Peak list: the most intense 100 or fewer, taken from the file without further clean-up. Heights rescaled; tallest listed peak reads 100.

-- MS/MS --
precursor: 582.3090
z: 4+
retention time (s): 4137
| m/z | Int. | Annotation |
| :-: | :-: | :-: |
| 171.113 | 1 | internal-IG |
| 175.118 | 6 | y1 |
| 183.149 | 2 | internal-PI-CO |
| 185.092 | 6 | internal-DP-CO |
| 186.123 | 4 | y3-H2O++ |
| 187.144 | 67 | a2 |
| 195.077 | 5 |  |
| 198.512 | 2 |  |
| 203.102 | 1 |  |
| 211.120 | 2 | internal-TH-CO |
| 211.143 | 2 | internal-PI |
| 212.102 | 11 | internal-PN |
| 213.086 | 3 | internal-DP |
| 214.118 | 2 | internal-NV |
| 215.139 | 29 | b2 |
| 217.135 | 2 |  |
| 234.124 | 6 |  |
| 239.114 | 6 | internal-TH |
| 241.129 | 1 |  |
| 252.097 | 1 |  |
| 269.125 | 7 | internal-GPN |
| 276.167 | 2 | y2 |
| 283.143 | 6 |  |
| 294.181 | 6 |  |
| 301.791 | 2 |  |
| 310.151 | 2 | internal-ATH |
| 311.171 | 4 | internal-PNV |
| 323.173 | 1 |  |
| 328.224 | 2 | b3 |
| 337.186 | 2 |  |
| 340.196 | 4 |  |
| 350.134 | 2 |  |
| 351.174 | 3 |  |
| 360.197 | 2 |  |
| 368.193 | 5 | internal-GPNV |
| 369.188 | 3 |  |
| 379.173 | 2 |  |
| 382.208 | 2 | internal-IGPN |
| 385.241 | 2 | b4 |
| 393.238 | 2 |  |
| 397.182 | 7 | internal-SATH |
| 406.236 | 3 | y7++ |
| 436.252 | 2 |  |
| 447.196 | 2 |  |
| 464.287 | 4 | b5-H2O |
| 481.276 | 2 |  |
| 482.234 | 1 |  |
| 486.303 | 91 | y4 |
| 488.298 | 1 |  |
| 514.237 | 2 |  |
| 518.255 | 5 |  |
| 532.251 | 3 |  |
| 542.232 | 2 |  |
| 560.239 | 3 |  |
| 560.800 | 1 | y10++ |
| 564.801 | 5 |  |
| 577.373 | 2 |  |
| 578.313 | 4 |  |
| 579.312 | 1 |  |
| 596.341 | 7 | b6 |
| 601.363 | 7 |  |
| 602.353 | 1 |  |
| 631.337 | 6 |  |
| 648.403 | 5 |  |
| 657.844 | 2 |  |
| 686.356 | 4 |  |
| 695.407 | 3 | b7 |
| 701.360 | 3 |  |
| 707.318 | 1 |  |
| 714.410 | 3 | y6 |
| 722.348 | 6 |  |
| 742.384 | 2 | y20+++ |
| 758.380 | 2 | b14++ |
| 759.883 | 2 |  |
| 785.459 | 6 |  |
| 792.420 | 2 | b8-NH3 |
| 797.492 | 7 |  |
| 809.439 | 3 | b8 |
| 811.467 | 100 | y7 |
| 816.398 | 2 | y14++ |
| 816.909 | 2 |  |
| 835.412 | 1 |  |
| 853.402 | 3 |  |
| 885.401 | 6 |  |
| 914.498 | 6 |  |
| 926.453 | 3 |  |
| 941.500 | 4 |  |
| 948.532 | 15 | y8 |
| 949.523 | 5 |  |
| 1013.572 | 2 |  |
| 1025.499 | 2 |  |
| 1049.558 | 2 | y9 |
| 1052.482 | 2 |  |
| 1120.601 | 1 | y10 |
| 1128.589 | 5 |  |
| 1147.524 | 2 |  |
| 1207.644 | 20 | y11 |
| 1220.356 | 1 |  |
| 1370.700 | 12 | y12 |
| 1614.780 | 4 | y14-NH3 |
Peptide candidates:
  TLIGPNVNFYSATHPIDPITR: 99%
Modified residues: none; Precursor mass error: -2.1 ppm; Bonds covered: 17 of 20; Protein: Maltose/galactoside acetyltransferase domain-containing protein (SMACR_08658, A0A8S8ZKL0); Residues: 138-158; Neutral mass: 2325.207 Da; Order taken from the database: P5-N6, I16-D17, P18-I19
Apparently also in the isolation window: ETGGSWDVEHAIGLFK [z=3] - 294.181 [y2] | 577.373 [y5] | 648.403 [y6] | 785.459 [y7] | 1013.572 [y9]

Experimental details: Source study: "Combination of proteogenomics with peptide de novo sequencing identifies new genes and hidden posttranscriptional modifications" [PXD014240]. The sample comes from Sordaria macrospora. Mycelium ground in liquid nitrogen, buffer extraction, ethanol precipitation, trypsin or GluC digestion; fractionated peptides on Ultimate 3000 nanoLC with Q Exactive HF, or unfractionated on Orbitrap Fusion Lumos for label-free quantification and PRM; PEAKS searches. enzyme=trypsin.